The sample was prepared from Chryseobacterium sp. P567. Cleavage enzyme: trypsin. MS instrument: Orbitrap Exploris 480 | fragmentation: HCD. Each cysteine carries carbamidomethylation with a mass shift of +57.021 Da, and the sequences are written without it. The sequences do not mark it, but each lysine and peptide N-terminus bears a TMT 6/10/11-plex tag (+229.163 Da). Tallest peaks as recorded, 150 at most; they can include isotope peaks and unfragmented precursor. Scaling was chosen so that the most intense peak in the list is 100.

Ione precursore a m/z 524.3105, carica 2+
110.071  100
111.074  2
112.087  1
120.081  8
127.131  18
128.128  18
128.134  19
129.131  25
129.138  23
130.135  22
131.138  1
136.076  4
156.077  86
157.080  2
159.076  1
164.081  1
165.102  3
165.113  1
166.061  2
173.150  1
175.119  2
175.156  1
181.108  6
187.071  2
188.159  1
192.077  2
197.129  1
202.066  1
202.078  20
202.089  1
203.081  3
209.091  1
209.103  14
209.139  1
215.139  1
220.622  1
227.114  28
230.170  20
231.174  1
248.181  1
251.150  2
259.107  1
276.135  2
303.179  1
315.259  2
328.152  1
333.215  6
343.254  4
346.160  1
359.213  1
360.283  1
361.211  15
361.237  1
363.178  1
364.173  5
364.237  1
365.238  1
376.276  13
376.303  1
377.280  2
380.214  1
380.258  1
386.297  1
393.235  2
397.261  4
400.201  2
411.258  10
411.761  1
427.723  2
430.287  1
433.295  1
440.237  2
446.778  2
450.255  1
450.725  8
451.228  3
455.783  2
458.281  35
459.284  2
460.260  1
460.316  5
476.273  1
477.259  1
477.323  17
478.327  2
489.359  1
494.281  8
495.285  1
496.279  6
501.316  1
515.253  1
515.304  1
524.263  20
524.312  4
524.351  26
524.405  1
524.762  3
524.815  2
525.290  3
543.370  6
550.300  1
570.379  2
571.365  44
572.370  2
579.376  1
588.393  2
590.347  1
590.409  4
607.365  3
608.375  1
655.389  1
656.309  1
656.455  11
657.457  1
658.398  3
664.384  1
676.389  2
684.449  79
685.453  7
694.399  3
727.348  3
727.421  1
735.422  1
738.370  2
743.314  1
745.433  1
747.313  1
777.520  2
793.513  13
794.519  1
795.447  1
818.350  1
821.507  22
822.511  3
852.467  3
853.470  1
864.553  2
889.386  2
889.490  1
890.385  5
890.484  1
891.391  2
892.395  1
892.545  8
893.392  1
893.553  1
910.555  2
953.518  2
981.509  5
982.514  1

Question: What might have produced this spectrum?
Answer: LDLLHAH
Assignment confidence: near certain, 98%

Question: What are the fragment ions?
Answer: 110.071 Imm-H, 111.074 Imm-H 13C, 127.131 tag reporter, 128.128 tag reporter, 128.134 tag reporter, 129.131 tag reporter, 129.138 tag reporter, 130.135 tag reporter, 131.138 tag reporter, 156.077 y(1), 157.080 y(1) 13C, 209.103 y(2)-H2O, 227.114 y(2), 230.170 intact tag, 231.174 intact tag 13C, 251.150 internal-LH, 315.259 a(1), 343.254 b(1), 346.160 y(3)-H2O, 364.173 y(3), 364.237 internal-LLH, 411.258 b(5)^2, 411.761 b(5)^2 13C, 430.287 a(2), 446.778 b(6)^2, 458.281 b(2), 459.284 b(2) 13C, 477.259 y(4), 515.304 p-H2O^2, 524.312 p^2, 543.370 a(3), 571.365 b(3), 572.370 b(3) 13C, 656.455 a(4), 657.457 a(4) 13C, 684.449 b(4), 685.453 b(4) 13C, 793.513 a(5), 794.519 a(5) 13C, 821.507 b(5), 822.511 b(5) 13C, 864.553 a(6), 892.545 b(6), 893.553 b(6) 13C

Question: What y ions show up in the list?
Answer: y1, y2, y3 and y4.

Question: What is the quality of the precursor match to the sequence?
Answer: m/z calculated: 524.3111. Resulting error: -1.1 ppm.